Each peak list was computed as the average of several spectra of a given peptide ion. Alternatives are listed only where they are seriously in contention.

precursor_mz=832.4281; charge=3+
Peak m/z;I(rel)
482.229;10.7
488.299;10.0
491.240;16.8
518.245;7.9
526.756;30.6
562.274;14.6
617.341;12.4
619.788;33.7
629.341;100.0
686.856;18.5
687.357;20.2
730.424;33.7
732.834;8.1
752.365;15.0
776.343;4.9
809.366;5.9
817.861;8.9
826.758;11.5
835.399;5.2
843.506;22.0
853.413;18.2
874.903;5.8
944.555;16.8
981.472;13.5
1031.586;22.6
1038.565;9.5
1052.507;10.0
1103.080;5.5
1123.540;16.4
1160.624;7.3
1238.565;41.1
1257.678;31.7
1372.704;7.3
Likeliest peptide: VIC[Carbamidomethyl]HELTQAADPESTLLEDLIK
Confidence in the match: secure, 99%
Also possible: none found
Mods: carbamidomethylation on C3; Molecular formula: C108H179N27O38S; Monoisotopic mass: 2494.2625 Da; Share of listed intensity explained: 95%
Fragment ions: b8-H2O^2 482.229, y4 488.299, b8^2 491.240, b9-NH3^2 518.245, b9^2 526.756, b10^2 562.274, y5 617.341, b11^2 619.788, y11^2 629.341, y12^2 686.856, y12^2 13C 687.357, y6 730.424, b13^2 732.834, b6 752.365, b14^2 776.343, b15-H2O^2 817.861, b7-H2O 835.399, y7 843.506, b7 853.413, b16-NH3^2 874.903, y8 944.555, b8 981.472, y9 1031.586, b9 1052.507, b10 1123.540, y10 1160.624, b11 1238.565, y11 1257.678, y12 1372.704

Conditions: Taxon: Zea mays. Fragmentation technique: CID.